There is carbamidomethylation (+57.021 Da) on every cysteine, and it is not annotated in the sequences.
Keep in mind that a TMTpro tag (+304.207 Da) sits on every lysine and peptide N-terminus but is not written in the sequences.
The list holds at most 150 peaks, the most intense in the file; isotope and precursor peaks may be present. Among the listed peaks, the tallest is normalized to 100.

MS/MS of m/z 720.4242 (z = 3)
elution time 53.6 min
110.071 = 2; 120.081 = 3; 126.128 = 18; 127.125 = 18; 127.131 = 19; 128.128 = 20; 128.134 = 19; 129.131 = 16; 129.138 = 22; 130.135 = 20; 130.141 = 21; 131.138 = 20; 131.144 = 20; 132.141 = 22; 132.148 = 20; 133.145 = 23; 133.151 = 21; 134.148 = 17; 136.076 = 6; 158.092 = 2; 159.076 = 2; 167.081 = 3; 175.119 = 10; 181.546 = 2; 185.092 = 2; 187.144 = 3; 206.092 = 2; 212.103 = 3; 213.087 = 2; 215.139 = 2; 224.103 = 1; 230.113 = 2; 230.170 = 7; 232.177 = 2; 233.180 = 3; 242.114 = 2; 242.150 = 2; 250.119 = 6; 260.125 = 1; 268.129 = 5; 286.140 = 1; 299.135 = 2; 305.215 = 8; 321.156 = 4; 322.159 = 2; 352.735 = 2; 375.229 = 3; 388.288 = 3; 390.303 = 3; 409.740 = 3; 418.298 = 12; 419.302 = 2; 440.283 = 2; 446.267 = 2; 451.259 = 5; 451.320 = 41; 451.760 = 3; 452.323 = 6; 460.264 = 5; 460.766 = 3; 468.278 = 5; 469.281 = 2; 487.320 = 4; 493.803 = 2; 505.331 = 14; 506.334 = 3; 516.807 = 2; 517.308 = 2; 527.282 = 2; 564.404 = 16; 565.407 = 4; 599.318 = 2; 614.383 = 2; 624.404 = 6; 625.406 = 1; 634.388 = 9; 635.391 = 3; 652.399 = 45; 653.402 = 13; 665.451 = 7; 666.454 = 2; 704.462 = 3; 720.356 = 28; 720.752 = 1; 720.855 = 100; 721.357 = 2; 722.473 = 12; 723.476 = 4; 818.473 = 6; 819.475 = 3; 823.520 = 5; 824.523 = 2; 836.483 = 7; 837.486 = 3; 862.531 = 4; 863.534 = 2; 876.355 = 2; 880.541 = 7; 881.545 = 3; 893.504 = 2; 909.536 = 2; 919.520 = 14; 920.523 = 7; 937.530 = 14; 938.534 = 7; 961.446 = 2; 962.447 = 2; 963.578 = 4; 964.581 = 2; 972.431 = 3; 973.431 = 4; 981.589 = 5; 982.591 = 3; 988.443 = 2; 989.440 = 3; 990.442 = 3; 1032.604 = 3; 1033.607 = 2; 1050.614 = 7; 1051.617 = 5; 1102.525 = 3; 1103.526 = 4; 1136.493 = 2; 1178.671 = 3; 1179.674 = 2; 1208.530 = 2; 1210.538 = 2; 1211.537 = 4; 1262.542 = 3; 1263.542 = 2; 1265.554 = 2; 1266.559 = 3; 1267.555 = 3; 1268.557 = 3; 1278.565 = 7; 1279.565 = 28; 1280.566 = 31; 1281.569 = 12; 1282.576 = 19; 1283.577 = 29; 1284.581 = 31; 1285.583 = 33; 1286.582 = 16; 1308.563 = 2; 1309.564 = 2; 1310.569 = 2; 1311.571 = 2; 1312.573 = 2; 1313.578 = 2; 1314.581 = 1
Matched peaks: 451.320 y1 +K, 564.404 y2 +L, 665.451 y3 +T, 722.473 y4 +G, 823.520 y5 +T, 880.541 y6 +G, 981.589 y7 +T, 418.298 b1 +L, 505.331 b2 +S, 652.399 b3 +F, 836.483 b5 +PS, 937.530 b6 +T, 1050.614 b7 +L, 1178.671 b8 +Q, 704.462 y4-H2O, 352.735 y4-H2O²⁺, 862.531 y6-H2O, 963.578 y7-H2O, 487.320 b2-H2O, 634.388 b3-H2O, 818.473 b5-H2O, 919.520 b6-H2O, 1032.604 b7-H2O, 390.303 a1, 624.404 a3, 909.536 a6, 159.076 internal TG, 167.081 internal PS-H2O, 185.092 internal PS, 187.144 internal TL-CO, 212.103 internal QT-H2O, 215.139 internal TL, 230.113 internal QT, 242.114 internal TGT-H2O, 242.150 internal LQ, 260.125 internal TGT, 268.129 internal PST-H2O, 286.140 internal PST, 527.282 internal PSTLQ, 120.081 F immonium, 305.215 tag ion, 126.128 reporter, 127.125 reporter, 127.131 reporter, 128.128 reporter, 128.134 reporter, 129.131 reporter, 129.138 reporter, 130.135 reporter, 130.141 reporter, 131.138 reporter, 131.144 reporter, 132.141 reporter, 132.148 reporter, 133.145 reporter, 133.151 reporter, 134.148 reporter, 419.302 b1 iso1, 452.323 y1 iso1, 506.334 b2 iso1, 565.407 y2 iso1, 625.406 a3 iso1, 635.391 b3-H2O iso1, 653.402 b3 iso1, 666.454 y3 iso1, 723.476 y4 iso1, 819.475 b5-H2O iso1, 824.523 y5 iso1, 837.486 b5 iso1, 863.534 y6-H2O iso1, 881.545 y6 iso1, 920.523 b6-H2O iso1, 938.534 b6 iso1, 964.581 y7-H2O iso1, 982.591 y7 iso1, 1033.607 b7-H2O iso1, 1051.617 b7 iso1, 1179.674 b8 iso1
Ranked matches:
* LSFPSTLQTGTGTLK, probability 0.99
Chemical formula: C85[13C]14H165N19[15N]4O29 | Mass error: +0.6 ppm | Bond coverage: 13 of 14 | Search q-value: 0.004 | Specificity: one end was not made by the enzyme | Order not fixed by the main ion series: P4-S5

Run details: Organism of origin: Mus musculus. Sample details: material: cerebellum; tmt mix: wild type and Fmr1 knockout. Cleavage enzyme: trypsin. Spectra were recorded on Orbitrap Eclipse using HCD fragmentation.